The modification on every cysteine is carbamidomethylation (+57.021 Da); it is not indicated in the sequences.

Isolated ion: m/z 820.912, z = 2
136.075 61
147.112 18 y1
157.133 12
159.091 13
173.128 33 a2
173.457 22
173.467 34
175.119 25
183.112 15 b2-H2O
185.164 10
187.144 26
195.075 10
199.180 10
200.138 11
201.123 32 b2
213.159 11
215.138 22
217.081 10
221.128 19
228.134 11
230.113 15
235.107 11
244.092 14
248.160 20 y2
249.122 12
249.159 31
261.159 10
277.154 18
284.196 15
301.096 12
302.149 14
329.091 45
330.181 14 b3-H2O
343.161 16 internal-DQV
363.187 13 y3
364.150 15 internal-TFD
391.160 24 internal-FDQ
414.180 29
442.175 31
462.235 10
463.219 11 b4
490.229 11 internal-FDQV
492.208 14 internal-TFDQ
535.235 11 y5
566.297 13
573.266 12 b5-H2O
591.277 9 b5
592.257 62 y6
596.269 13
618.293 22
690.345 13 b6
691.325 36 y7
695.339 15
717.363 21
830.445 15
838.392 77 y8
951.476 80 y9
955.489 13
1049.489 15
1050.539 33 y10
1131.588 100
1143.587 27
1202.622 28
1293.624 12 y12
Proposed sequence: VTFDQVIFVGGDDTK, very high
Formula: C74H113N17O25
Monoisotopic mass: 1639.8094 Da
Intensity explained: 41%
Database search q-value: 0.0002
Measured neutral mass: 1639.809 Da

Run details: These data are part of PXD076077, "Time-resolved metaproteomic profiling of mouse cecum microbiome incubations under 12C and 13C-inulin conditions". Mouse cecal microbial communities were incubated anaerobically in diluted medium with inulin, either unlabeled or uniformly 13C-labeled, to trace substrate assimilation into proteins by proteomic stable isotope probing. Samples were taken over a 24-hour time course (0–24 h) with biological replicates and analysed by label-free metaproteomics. The protein sample was treated with trypsin for digestion. Fragmentation was carried out by HCD, with Orbitrap Fusion as the instrument.